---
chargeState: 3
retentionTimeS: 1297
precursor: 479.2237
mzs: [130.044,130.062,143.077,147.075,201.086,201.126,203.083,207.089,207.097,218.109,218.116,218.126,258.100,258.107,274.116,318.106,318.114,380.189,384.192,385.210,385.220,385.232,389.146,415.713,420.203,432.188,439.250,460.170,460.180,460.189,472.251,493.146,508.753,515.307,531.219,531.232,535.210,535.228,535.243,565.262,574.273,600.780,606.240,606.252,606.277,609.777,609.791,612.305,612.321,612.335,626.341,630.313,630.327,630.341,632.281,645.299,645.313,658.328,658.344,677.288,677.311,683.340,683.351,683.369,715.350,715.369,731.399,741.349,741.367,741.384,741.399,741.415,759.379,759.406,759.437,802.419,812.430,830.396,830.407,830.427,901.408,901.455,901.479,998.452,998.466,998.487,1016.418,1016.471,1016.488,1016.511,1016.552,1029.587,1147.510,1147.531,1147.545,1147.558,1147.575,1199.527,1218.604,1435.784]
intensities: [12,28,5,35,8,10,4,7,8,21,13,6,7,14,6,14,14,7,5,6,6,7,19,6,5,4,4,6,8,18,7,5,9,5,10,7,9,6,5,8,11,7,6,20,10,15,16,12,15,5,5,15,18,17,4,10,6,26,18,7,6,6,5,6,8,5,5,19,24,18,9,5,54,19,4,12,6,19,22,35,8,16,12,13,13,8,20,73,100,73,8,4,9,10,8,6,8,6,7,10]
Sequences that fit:
#1 DLRSWTAADMAAQ (99%)
Calculated mass: 1434.6562 Da | Mass error: -4.8 ppm | Explained intensity: 41% | Bonds covered: 10 of 12 | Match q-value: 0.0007 | Measured neutral mass: 1434.649 Da | Order not fixed by the main ion series: D1-R3
Annotated peaks: 1016.488 = b9, 759.379 = b6, 147.075 = y1, 658.328 = b5, 741.367 = b6-H2O, 830.407 = b7, 606.252 = y6, 389.146 = int(AADM), 630.341 = a5, 901.455 = b8, 609.777 = b11²⁺, 258.107 = int(AAD), 318.114 = int(ADM), 218.116 = y2, 998.466 = b9-H2O, 802.419 = a7, 574.273 = b10²⁺, 645.299 = b12²⁺, 201.126 = a2, 535.210 = y5, 508.753 = b9²⁺, 1147.510 = b10, 565.262 = b10-H2O²⁺, 201.086 = y2-NH3, 677.288 = y7, 380.189 = b6²⁺, 1218.604 = b11, 600.780 = b11-H2O²⁺, 472.251 = b4, 385.220 = b3, 812.430 = b7-H2O, 415.713 = b7²⁺, 420.203 = y4

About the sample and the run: Biological source: Homo sapiens. Conditions of this sample: run type: fraction series; strain: IHW09060; material: HLA-homozygous B lymphoblastoid cells; medium: RPMI with 15% fetal bovine serum and sodium pyruvate; extract: HLA-DQ-bound peptides (SPVL3 antibody affinity eluate); fraction: RP-HPLC fraction 21. The samples were not digested with a protease. Acquired on TripleTOF 5600.